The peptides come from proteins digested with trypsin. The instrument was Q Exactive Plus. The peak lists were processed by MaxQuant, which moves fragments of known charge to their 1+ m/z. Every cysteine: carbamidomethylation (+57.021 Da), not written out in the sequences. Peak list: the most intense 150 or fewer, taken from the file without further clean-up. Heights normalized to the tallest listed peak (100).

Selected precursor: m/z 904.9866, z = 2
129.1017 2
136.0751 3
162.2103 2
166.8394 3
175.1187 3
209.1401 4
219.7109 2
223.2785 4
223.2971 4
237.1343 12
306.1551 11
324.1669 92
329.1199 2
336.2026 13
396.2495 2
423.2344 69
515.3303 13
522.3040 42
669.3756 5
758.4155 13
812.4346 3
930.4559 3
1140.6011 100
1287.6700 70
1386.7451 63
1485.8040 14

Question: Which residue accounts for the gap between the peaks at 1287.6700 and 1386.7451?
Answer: Peak-to-peak difference 99.0751; matches valine (V), residue mass 99.0684.

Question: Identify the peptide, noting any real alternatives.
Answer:
  SVHVVFPLGDQDVAGIR | firm, 99%

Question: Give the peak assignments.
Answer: 175.1187 y1, 209.1401 VH-CO internal, 237.1343 VH internal, 306.1551 b3-H2O, 324.1669 b3, 336.2026 VHV internal, 423.2344 b4, 515.3303 y5, 522.3040 b5, 669.3756 b6, 758.4155 y7, 930.4559 y9, 1140.6011 y11, 1287.6700 y12, 1386.7451 y13, 1485.8040 y14

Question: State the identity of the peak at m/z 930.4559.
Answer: Assignment for m/z 930.4559: y9, i.e. the last 9 residues (GDQDVAGIR), charge 1+.